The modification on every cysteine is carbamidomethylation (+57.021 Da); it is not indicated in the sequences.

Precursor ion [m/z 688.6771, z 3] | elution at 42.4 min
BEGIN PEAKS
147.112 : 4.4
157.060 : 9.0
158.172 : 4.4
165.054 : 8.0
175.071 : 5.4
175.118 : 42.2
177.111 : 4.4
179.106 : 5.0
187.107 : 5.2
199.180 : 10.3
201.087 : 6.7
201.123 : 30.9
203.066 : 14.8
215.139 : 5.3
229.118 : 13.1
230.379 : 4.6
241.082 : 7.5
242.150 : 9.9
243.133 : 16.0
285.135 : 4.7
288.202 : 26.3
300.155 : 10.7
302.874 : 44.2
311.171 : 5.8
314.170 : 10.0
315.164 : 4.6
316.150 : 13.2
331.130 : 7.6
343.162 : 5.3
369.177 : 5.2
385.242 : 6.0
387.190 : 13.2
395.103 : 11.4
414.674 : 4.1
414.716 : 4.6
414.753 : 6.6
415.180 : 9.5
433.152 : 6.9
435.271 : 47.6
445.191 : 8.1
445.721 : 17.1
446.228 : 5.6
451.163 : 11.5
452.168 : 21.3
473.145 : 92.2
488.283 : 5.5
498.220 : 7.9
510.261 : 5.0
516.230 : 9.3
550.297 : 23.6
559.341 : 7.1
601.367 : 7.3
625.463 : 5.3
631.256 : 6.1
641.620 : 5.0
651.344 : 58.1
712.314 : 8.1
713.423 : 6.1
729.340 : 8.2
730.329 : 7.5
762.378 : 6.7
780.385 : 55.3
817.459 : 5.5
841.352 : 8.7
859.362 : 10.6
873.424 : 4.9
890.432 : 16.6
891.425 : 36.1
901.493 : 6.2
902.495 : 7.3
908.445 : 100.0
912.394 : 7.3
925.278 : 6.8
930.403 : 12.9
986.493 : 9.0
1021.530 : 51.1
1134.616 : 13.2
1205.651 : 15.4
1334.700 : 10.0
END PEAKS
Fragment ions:
175.118	y1 +R
288.202	y2 +L
435.271	y3 +F
550.297	y4 +D
651.344	y5 +T
780.385	y6 +E
908.445	y7 +Q
1021.530	y8 +I
1134.616	y9 +L
1205.651	y10 +A
1334.700	y11 +E
203.066	b2 +SD
316.150	b3 +L
445.191	b4 +E
516.230	b5 +A
631.256	b6 +N[Deamidated]
730.329	b7 +V
859.362	b8 +E
930.403	b9 +A
762.378	y6-H2O
890.432	y7-H2O
891.425	y7-NH3
445.721	y7-H2O^2
498.220	b5-H2O
712.314	b7-H2O
841.352	b8-H2O
912.394	b9-H2O
175.071	a2
201.087	int(EA)
201.123	int(DL-CO)
215.139	int(LE-CO)
229.118	int(DL)
242.150	int(IQ)
243.133	int(LE)
300.155	int(VEA)
314.170	int(LEA)
415.180	int(EAN[Deamidated]V)
Sequence: SDLEAN[Deamidated]VEALIQETDFLR
Probability correct: 99%
Modifications: deamidation on N6
Calculated mass: 2063.0059 Da
Explained intensity: 65%
Bonds covered: 16 of 17
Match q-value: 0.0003
Observed mass: 2063.009 Da
Order not shown by the fragments: S1-D2

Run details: Source organism: Mus musculus. Sample conditions: treatment: anti-MCCA antibody pull-down. Protein cleavage by trypsin. Data were collected with HCD fragmentation on Q Exactive.